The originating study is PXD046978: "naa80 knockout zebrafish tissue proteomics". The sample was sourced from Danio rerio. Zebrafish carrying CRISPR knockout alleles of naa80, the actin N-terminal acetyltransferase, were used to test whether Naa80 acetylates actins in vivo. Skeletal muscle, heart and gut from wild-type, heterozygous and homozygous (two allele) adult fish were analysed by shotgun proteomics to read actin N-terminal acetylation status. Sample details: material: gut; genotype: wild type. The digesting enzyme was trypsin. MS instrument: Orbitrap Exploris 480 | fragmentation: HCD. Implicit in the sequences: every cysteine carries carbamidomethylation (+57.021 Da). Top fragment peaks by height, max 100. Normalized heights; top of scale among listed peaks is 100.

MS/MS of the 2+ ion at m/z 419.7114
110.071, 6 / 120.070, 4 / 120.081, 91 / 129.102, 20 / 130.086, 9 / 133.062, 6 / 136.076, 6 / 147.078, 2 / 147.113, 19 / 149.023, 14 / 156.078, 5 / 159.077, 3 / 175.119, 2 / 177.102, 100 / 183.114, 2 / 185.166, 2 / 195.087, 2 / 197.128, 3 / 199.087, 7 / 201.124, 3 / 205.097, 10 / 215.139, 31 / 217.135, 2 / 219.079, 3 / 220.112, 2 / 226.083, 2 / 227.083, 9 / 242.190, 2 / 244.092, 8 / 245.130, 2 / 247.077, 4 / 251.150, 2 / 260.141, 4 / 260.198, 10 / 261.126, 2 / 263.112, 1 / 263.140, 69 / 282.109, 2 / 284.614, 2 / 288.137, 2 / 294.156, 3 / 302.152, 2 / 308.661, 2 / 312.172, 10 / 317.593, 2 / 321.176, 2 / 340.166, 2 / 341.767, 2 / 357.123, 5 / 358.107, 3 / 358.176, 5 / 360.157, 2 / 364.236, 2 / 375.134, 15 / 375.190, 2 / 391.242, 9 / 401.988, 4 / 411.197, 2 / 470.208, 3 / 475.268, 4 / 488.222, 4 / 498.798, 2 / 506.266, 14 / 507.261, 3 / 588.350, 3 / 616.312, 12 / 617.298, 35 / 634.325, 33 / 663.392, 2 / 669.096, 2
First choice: GFQDMLK [99%]
Mods: none
Calculated monoisotopic mass: 837.4055 Da
Mass error: +3.3 ppm
Explained intensity: 60%
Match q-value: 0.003
Precursor neutral mass: 837.408 Da
Peptide ends: one end was not made by the enzyme
Fragment matches: a2 177.10, imm F 120.08, y5-NH3 617.30, y5 634.33, y1-H2O 129.10, y1 147.11, int. QDM 375.13, y4 506.27, y5-H2O 616.31, y2 260.20, b2 205.10, y3 391.24, y1-NH3 130.09, int. QD 244.09, int. DM 247.08, int. QDML 488.22, int. DM-CO 219.08, y5-H2O++ 308.66, precursor-NH3++ 411.20